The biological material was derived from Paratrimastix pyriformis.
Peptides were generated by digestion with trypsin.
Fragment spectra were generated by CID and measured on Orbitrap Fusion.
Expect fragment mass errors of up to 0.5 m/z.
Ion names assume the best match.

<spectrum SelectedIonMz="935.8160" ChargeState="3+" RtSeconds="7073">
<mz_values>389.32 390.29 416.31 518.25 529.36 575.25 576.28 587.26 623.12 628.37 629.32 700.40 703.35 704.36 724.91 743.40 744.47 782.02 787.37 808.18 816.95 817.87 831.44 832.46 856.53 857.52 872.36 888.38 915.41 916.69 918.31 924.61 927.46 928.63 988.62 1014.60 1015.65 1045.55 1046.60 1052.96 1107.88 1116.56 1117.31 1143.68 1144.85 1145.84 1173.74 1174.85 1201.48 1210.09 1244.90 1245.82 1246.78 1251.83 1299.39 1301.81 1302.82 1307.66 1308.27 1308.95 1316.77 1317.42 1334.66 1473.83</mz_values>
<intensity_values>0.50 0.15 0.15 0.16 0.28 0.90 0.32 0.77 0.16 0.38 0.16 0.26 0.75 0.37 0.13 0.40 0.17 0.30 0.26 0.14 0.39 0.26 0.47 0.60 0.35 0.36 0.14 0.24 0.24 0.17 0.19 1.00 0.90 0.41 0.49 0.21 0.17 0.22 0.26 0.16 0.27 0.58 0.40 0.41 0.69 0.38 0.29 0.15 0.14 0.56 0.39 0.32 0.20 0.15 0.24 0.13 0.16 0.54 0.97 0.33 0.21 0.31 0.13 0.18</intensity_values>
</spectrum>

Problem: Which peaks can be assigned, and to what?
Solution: 389.32 [y3], 518.25 [y4], 575.25 [y5], 703.35 [y6], 831.44 [y7], 1045.55 [y9], 1173.74 [y10], 587.26 [y10++], 529.36 [b3], 628.37 [b4], 743.40 [b5], 856.53 [b6], 927.46 [b7], 1014.60 [b8], 1143.68 [b9], 1301.81 [b11], 816.95 [b14++], 1116.56 [b19++], 1144.85 [b20++], 915.41 [y8-NH3], 808.18 [b14-H2O++], 416.31 [b2 or y7++], 390.29 [y3 isotope], 576.28 [y5 isotope], 629.32 [b4 isotope], 704.36 [y6 isotope], 744.47 [b5 isotope], 928.63 [b7 isotope], 1015.65 [b8 isotope], 1174.85 [y10 isotope]

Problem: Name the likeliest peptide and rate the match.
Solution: [TMT6plex]-SVIVDLASETGGNC[Carbamidomethyl]QLTQQGETIR (high, 99%)

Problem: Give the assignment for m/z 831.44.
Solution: Ion: y7. m/z: 831.44. Corresponds to the last 7 residues (QQGETIR), charge 1+.

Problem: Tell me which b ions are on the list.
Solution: b3, b4, b5, b6, b7, b8, b9, b11, b14, b19 and b20.

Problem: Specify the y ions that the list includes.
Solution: y3, y4, y5, y6, y7, y9 and y10.